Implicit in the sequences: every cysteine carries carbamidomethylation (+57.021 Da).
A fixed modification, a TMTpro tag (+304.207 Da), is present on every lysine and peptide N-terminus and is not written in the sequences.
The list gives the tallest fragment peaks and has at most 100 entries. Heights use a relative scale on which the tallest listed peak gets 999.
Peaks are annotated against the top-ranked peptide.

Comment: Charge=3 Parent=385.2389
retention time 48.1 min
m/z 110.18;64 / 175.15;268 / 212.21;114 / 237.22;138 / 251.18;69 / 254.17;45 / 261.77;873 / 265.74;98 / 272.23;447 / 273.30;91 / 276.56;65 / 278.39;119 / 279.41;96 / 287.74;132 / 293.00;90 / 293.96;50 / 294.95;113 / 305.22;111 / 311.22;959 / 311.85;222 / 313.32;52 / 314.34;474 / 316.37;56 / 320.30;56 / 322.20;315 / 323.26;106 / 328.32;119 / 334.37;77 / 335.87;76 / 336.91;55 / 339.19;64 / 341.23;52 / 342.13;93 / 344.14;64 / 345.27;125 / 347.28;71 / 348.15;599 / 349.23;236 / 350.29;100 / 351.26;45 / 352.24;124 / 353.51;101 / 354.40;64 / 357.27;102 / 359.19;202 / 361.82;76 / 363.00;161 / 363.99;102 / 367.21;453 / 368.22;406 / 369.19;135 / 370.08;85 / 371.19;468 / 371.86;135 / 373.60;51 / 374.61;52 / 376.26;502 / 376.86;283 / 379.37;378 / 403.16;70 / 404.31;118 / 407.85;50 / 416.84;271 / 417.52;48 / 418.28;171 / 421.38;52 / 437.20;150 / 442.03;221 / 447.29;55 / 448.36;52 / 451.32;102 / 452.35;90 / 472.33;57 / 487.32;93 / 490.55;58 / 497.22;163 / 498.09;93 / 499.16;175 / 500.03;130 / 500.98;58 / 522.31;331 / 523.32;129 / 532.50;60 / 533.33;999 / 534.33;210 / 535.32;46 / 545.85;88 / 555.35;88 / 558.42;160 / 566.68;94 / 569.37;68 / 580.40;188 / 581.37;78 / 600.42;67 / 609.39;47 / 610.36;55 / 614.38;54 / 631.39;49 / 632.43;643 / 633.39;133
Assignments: [(175.15, "y(1) +R"), (272.23, "y(2) +P"), (522.31, "y(4) +HL"), (261.77, "y(4) 2+"), (311.22, "y(5) 2+ +V"), (404.31, "b(1) +V"), (533.33, "b(2) +E"), (632.43, "b(3) +V"), (442.03, "b(5) 2+ +HL"), (254.17, "y(2)-H2O"), (614.38, "b(3)-H2O"), (379.37, "p-H2O 3+"), (110.18, "imm. H"), (523.32, "y(4) isotope"), (534.33, "b(2) isotope"), (633.39, "b(3) isotope")]
Plausible peptides:
1) VEVHLPR: likely, 80%
Neutral mass: 1152.695 Da

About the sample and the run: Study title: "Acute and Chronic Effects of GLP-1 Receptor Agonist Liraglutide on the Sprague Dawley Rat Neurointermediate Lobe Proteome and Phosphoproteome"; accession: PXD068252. The sample was obtained from Rattus norvegicus. Sample details: material: neurointermediate lobe of pituitary; strain: Sprague Dawley; fraction: 10. Digested with trypsin. Instrument and fragmentation method: Orbitrap Fusion Lumos, CID. Fragments were measured at unit resolution, so match them within 0.5 m/z.